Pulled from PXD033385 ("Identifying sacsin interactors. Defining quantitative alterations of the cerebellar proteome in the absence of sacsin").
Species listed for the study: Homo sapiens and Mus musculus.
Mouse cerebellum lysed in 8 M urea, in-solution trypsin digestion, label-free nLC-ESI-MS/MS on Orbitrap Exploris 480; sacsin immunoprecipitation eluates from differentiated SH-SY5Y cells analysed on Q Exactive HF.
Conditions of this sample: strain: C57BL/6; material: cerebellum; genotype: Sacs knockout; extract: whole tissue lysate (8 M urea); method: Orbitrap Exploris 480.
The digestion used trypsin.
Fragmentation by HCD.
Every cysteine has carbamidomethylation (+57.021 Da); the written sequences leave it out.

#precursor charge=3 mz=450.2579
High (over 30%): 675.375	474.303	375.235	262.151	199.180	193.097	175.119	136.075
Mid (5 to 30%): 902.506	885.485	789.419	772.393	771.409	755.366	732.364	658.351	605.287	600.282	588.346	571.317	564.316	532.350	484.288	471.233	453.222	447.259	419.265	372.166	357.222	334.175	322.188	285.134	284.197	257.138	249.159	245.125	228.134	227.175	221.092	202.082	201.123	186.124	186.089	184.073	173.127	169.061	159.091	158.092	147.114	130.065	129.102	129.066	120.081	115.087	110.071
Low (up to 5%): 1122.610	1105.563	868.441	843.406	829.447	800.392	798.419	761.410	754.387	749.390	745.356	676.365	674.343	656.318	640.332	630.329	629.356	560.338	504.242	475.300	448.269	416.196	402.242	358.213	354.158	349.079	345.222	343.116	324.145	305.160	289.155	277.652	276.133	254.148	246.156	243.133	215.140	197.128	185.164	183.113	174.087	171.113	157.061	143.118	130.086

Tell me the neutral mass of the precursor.
Taking the proton mass 1.00728 off the m/z and then multiplying by 3 gives 1347.752 Da.

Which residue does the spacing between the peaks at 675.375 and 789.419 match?
The observed gap, 114.044, agrees with the residue mass of asparagine (N), 114.043.

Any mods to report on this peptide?
No, there is none to report.

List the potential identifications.
ILGYLNSNVLSR
ID confidence: very high
Other contenders: none close

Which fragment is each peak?
375.235 → y3
199.180 → a2
262.151 → y2
136.075 → Y immonium
474.303 → y4
175.119 → y1
675.375 → y6
193.097 → int(GY-CO)
227.175 → b2
789.419 → y7
334.175 → int(LGY)
772.393 → y7-NH3
221.092 → int(GY)
588.346 → y5
284.197 → b3
419.265 → a4
447.259 → b4
202.082 → int(NS)
173.127 → int(LS-CO)
902.506 → y8
885.485 → y8-NH3
158.092 → y1-NH3
658.351 → y6-NH3
201.123 → int(LS)
571.317 → y5-NH3
771.409 → y7-H2O
245.125 → y2-NH3
228.134 → int(LN)
184.073 → int(NS-H2O)
532.350 → a5
357.222 → y3-H2O
358.213 → y3-NH3
171.113 → int(LG)
761.410 → b7
1105.563 → y10-NH3
560.338 → b5
183.113 → int(LS-H2O)
143.118 → int(LG-CO)
174.087 → int(NS-CO)

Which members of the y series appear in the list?
y1, y2, y3, y4, y5, y6, y7 and y8.

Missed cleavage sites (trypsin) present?
Zero.